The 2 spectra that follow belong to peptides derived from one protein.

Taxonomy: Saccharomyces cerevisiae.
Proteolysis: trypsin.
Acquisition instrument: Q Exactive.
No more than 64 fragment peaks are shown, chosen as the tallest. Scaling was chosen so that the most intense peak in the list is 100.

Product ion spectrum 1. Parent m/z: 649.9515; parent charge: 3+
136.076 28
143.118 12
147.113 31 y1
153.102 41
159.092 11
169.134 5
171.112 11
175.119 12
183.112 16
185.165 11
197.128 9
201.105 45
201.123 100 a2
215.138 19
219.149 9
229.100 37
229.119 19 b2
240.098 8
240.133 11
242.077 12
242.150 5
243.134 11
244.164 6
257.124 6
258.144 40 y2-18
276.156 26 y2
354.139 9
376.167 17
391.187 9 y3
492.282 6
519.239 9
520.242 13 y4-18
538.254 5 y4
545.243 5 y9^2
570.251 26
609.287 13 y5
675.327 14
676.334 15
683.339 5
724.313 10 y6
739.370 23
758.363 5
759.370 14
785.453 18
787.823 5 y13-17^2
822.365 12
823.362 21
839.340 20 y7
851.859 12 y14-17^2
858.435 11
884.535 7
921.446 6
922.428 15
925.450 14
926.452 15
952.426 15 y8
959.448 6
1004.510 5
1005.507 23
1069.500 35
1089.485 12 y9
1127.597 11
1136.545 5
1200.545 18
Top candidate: DLQQNMEHIDDAFDEK (confident)

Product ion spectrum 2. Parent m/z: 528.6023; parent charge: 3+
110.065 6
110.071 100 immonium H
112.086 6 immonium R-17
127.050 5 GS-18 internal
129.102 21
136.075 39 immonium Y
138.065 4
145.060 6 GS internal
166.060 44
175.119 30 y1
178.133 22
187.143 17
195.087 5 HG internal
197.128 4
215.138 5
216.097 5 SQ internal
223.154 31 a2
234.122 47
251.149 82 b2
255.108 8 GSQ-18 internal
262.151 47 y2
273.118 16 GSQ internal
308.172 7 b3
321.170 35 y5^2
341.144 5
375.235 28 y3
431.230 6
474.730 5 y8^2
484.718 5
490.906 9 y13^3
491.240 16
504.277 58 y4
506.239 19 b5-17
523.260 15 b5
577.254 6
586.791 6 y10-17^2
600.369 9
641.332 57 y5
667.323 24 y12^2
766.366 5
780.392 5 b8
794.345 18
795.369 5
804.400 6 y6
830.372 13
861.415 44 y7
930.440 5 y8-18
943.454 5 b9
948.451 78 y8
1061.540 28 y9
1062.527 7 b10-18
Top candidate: LHGSQLSGYHEISR (confident)

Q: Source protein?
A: Bud site selection protein 4 (BUD4, P47136).

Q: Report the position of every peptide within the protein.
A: DLQQNMEHIDDAFDEK (330-345), LHGSQLSGYHEISR (1327-1340).

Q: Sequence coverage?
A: Coverage: 30 of 1447 residues, 2%.